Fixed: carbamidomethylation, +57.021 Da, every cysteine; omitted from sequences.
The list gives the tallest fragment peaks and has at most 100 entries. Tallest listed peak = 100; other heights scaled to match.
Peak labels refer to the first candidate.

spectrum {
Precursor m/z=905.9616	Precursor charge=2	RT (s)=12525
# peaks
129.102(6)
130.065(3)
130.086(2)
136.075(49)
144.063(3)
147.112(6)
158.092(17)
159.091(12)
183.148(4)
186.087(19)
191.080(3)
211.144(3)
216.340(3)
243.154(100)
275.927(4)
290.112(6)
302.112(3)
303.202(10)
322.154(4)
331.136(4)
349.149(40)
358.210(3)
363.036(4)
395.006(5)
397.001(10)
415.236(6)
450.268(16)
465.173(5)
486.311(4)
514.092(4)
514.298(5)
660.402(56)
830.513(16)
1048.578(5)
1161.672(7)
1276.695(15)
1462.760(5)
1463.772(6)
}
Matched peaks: y6 (660.402) | Imm-Y (136.075) | b3 (349.149) | b2 (186.087) | a2 (158.092) | y4 (450.268) | y8 (830.513) | y11 (1276.695) | Imm-W (159.091) | y3 (303.202) | y10 (1161.672) | y1-H2O (129.102) | y1 (147.112) | y12 M+1 (1463.772) | internal YWD (465.173) | y12 (1462.760) | internal PLFGV (514.298) | y9 (1048.578) | b3-H2O (331.136) | internal LP-CO (183.148) | internal WD (302.112) | internal PLF (358.210) | internal LP (211.144) | y1-NH3 (130.086)
Sequences that fit:
  NAYWDLW(+31.99)GLPLFGVK, 0.90
Mods: dioxidation on W7 | Formula: C89H123N19O22 | Calculated monoisotopic mass: 1809.9090 Da | Precursor mass error: -0.2 ppm | Intensity explained: 66% | Bonds covered: 10 of 14 | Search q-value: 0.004 | Residues whose order the peaks leave open: N1-A2, G8-L9, P10-L11, G13-V14

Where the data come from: Sample conditions: organism: marine phytoplankton community (marine metagenome); material: seawater particulate biomass on GFF filter; setting: coastal Antarctic surface ocean, shipboard incubation; treatment: iron + zinc. Digestion: trypsin. The spectra were recorded on Orbitrap Fusion.